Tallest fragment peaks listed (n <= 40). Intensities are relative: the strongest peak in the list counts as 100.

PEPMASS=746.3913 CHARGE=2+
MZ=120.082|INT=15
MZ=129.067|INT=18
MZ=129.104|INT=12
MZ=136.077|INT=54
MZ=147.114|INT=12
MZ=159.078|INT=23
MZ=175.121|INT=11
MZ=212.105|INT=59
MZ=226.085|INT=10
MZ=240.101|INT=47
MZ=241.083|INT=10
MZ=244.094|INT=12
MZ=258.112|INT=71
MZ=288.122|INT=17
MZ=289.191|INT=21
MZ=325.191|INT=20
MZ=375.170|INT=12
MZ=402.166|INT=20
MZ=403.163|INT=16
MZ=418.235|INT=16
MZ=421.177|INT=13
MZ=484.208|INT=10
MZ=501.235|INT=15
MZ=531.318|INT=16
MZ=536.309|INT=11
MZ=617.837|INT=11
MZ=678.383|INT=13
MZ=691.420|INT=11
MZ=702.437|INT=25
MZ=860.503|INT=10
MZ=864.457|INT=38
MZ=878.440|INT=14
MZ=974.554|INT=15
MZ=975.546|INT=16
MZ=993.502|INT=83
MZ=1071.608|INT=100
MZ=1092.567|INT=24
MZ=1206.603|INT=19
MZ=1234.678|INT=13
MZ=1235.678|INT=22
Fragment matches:
y1+: 175.121
y7+: 860.503
y8+: 974.554
y9+: 1071.608
y9++: 536.309
y10+: 1234.678
y10++: 617.837
b2+: 258.112
b3+: 421.177
b2-H2O+: 240.101
b2-NH3+: 241.083
b3-H2O+: 403.163
internal PN: 212.105
internal PNI: 325.191
internal YPN: 375.170
imm. F: 120.082
imm. Y: 136.077
Matches:
1) EQYPNIPFQISR (prob. 90%)
Formula: C68H102N18O20; Calculated mass: 1490.7518 Da; Matched intensity: 51%; Backbone bonds with an ion: 5 of 11; Observed mass: 1490.768 Da; Order taken from the database: E1-Q2, I6-S11

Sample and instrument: Proteins were digested with trypsin. Fragment spectra were generated by HCD and measured on Orbitrap Fusion.